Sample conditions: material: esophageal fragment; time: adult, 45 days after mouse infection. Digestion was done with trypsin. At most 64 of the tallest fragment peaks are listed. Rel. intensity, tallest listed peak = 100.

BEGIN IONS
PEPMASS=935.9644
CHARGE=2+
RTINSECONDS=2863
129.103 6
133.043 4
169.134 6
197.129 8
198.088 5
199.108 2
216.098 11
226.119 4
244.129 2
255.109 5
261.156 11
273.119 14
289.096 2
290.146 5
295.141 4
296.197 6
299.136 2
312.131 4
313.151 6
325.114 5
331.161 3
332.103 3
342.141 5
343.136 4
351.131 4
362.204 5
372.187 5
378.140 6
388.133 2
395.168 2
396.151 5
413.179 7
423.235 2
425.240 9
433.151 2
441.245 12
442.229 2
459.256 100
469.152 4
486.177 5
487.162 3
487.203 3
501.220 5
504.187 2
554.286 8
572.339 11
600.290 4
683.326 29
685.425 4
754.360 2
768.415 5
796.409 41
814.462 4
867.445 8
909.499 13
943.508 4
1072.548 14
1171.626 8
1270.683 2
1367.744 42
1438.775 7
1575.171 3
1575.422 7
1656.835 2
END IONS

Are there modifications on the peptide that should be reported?
Yes; carbamidomethylation on C4.

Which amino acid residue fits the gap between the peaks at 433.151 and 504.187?
The two peaks differ by 71.036; this matches alanine (A), residue mass 71.037.

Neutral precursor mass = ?
The value is 1869.914 Da, the product of (m/z − 1.00728) and 2.

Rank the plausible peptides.
TNGC(cam)APVVEEEIIPTNK 0.99

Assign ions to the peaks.
129.103 y1-H2O, 133.043 C(cam) immonium, 169.134 PV-CO internal, 197.129 PV internal, 198.088 b2-H2O, 199.108 PT internal, 216.098 b2, 244.129 y2-NH3, 255.109 b3-H2O, 261.156 y2, 273.119 b3, 289.096 GC(cam)A internal, 295.141 PTN-H2O internal, 296.197 PVV internal, 313.151 PTN internal, 332.103 NGC(cam) internal, 362.204 y3, 388.133 EEE internal, 425.240 PVVE internal, 433.151 b4, 441.245 y4-H2O, 442.229 y4-NH3, 459.256 y4, 486.177 b5-H2O, 487.162 b5-NH3, 487.203 VEEE internal, 501.220 EEEI internal, 504.187 b5, 554.286 PVVEE internal, 572.339 y5, 683.326 PVVEEE internal, 685.425 y6, 814.462 y7, 943.508 y8, 1072.548 y9, 1171.626 y10, 1270.683 y11, 1367.744 y12, 1438.775 y13

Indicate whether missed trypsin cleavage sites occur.
None.

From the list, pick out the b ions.
b2, b3, b4 and b5.

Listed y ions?
y2, y3, y4, y5, y6, y7, y8, y9, y10, y11, y12 and y13.